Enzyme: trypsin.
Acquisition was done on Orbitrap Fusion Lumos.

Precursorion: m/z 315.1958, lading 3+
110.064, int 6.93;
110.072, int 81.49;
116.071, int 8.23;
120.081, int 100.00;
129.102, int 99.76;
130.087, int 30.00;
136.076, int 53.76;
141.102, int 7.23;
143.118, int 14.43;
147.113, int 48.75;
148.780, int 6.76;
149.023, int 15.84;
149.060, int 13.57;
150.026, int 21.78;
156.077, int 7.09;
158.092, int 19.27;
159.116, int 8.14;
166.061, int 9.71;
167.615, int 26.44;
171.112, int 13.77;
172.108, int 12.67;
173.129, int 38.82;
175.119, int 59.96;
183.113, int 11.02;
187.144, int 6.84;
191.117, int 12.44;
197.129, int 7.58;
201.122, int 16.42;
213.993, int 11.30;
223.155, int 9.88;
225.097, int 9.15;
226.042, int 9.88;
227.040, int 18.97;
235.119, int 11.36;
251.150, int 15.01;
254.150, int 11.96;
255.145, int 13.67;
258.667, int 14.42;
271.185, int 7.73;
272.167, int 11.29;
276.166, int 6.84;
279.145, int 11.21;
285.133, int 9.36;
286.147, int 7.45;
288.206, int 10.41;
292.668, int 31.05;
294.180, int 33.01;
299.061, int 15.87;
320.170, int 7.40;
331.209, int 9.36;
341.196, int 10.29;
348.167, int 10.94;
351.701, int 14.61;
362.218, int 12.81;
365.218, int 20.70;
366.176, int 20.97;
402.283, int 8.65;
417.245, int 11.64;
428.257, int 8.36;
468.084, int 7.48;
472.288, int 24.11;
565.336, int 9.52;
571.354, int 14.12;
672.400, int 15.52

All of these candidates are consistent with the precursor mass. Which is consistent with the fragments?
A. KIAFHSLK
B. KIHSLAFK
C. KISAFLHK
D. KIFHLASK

Choice B, KIHSLAFK. Match counts for b and y ions: 2 for A, 6 for B, 2 for C and 2 for D.

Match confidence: firm
Identified fragments: 147.113 -> y1; 294.180 -> y2; 365.218 -> y3; 183.113 -> y3²⁺; 565.336 -> y5; 351.701 -> y6²⁺; 129.102 -> y1-H2O; 130.087 -> y1-NH3; 362.218 -> b3-NH3; 472.288 -> p²⁺; 110.072 -> imm H; 120.081 -> imm F